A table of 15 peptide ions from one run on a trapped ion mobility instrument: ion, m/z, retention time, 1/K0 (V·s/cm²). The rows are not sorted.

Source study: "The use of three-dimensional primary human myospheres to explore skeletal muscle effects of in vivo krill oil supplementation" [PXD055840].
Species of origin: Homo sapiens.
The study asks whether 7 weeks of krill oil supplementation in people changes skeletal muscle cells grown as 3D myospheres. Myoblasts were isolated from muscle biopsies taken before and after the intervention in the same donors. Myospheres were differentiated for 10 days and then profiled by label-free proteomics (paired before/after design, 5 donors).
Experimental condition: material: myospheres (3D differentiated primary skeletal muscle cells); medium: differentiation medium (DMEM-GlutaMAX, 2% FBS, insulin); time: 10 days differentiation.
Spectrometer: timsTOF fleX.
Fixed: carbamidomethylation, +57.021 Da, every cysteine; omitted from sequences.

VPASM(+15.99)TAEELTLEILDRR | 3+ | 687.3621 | 36.7 min | 0.920
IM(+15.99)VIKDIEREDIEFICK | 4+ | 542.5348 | 30.8 min | 0.857
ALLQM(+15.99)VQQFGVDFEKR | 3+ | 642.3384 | 34.6 min | 0.891
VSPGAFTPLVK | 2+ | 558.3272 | 27.4 min | 0.860
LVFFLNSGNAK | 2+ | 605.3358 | 38.8 min | 0.912
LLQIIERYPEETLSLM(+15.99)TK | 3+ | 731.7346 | 32.8 min | 0.960
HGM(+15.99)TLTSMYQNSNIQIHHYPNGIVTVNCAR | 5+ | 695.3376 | 25.6 min | 0.944
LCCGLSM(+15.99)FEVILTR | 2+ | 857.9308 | 37.9 min | 1.072
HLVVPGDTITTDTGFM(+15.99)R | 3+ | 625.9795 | 25.5 min | 0.932
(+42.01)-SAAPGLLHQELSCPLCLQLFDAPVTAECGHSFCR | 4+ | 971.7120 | 41.2 min | 1.129
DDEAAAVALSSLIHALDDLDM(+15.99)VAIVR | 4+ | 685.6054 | 42.2 min | 0.953
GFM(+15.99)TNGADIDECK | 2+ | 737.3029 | 16.4 min | 0.950
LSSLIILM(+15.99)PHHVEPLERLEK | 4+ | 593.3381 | 29.0 min | 0.865
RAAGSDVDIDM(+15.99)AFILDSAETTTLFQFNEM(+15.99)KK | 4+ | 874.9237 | 38.4 min | 1.045
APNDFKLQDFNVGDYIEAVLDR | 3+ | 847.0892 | 42.0 min | 0.970